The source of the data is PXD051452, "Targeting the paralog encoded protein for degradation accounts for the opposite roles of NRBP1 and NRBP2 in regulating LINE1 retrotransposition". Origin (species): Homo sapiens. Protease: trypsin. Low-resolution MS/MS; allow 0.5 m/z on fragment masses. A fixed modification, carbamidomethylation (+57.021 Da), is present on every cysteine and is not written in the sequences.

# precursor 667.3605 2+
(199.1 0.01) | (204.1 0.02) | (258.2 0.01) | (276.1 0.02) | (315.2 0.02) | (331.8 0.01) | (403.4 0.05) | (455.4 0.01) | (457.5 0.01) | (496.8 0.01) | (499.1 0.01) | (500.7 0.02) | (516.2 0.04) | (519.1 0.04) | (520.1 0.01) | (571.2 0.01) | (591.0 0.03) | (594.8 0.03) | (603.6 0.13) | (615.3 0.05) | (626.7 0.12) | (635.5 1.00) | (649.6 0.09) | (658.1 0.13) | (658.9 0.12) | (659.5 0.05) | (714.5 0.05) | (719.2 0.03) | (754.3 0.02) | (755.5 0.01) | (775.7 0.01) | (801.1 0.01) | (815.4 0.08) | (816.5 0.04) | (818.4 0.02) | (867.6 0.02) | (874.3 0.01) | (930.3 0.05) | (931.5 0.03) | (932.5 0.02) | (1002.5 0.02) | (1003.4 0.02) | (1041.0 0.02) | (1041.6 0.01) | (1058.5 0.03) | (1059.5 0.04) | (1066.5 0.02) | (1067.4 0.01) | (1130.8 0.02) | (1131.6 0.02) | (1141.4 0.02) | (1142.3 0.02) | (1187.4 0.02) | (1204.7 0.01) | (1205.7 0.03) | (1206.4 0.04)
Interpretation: KM[Oxidation]QDTVVLAQGK 0.99
Modified residues: oxidation on M2 | Theoretical neutral mass: 1332.7071 Da | Precursor error: -0.5 ppm | Matched intensity: 30% | Cleavages seen: 9 of 11 | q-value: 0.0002 | Precursor neutral mass: 1332.706 Da
Annotated peaks: 658.1 -> p-H2O++ | 603.6 -> y11++ | 815.4 -> y8+ | 930.3 -> y9+ | 714.5 -> y7+ | 615.3 -> y6+ | 516.2 -> y5+ | 519.1 -> b4+ | 816.5 -> y8+ isotope | 1205.7 -> y11+ | 1058.5 -> y10+ | 719.2 -> b6+ | 315.2 -> y3-NH3+ | 1002.5 -> b9+ | 276.1 -> b2+ | 818.4 -> b7+ | 204.1 -> y2+ | 1003.4 -> b9+ isotope | 520.1 -> b4+ isotope